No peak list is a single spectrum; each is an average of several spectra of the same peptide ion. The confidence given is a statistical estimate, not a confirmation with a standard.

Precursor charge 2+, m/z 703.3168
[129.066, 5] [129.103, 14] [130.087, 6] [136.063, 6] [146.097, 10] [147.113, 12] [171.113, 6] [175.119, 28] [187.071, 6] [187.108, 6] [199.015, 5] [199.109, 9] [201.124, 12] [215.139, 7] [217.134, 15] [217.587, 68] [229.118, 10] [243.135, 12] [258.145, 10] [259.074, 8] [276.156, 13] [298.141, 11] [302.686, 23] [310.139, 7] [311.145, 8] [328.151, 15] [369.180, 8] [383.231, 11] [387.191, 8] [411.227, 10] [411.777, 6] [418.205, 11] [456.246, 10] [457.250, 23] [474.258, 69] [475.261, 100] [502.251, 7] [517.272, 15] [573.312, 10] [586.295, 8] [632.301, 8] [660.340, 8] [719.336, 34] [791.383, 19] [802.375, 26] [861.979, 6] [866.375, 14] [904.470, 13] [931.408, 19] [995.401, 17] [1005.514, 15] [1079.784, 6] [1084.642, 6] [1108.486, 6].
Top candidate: Q[Gln->pyro-Glu]SVLEM[Oxidation]SDVNER - 99%
Monoisotopic mass: 1404.6191 Da
Matched intensity: 25%
Bonds covered: 8 of 11
From protein: Lon protease (lon, P0A9M0)
Position in protein: 181-192
Organism: Escherichia coli
Fragment assignments: 175.119 y1; 418.205 y3; 517.272 y4; 632.301 y5; 719.336 y6; 866.375 y7; 995.401 y8; 1108.486 y9; 298.141 b3; 411.227 b4; 802.375 y7-64; 931.408 y8-64; 383.231 a4

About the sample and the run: The sample under study is from Escherichia coli. Fragmentation was carried out by HCD.